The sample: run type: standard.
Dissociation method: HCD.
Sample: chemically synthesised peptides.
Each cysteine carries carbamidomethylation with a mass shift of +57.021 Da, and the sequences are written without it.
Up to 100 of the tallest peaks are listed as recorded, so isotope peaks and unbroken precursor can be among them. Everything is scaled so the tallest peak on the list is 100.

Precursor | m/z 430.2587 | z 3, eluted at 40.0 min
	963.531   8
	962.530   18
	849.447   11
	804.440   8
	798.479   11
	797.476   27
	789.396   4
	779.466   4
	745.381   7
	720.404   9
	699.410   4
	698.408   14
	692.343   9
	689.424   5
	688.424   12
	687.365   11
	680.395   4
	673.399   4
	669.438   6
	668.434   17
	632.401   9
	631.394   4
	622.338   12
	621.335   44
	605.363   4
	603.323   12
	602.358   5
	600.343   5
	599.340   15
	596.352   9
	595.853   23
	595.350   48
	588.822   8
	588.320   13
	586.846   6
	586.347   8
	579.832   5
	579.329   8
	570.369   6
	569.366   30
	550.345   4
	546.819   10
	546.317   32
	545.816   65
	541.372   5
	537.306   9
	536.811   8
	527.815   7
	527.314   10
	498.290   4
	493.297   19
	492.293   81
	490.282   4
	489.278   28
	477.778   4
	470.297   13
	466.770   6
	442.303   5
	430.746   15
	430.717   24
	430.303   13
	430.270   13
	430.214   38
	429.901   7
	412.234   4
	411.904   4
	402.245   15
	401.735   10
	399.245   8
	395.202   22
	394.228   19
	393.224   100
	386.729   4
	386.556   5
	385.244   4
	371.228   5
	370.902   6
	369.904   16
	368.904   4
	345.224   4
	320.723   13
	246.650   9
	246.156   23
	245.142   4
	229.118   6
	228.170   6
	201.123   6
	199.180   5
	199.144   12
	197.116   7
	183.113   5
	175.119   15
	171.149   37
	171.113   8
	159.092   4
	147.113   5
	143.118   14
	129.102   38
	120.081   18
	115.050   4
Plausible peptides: {"VVKLEVEVFAR": "secure, 99%"}
Modified residues: none
Monoisotopic mass: 1287.7551 Da
Error: -0.6 ppm
Explained intensity: 60%
Bond coverage: 10 of 10
Residues the ladder does not order: none
Peak annotations: 175.12 -> y1, 246.16 -> y2, 393.22 -> y3, 197.12 -> y3²⁺, 492.29 -> y4, 246.65 -> y4²⁺, 621.34 -> y5, 720.40 -> y6, 849.45 -> y7, 962.53 -> y8, 545.82 -> y9²⁺, 595.35 -> y10²⁺, 199.14 -> b2, 569.37 -> b5, 668.43 -> b6, 797.48 -> b7, 399.25 -> b7²⁺, 603.32 -> y5-H2O, 536.81 -> y9-H2O²⁺, 537.31 -> y9-NH3²⁺, 586.35 -> y10-H2O²⁺, 779.47 -> b7-H2O, 171.15 -> a2, 541.37 -> a5, 201.12 -> int(EV-CO), 228.17 -> int(VK), 229.12 -> int(EV), 371.23 -> int(KLE), 470.30 -> int(VKLE), 120.08 -> imm(F), 394.23 -> y3+i, 493.30 -> y4+i, 546.32 -> y9²⁺+i, 546.82 -> y9²⁺+2i, 570.37 -> b5+i, 586.85 -> y10-H2O²⁺+i, 595.85 -> y10²⁺+i, 596.35 -> y10²⁺+2i, 622.34 -> y5+i, 669.44 -> b6+i, 798.48 -> b7+i, 963.53 -> y8+i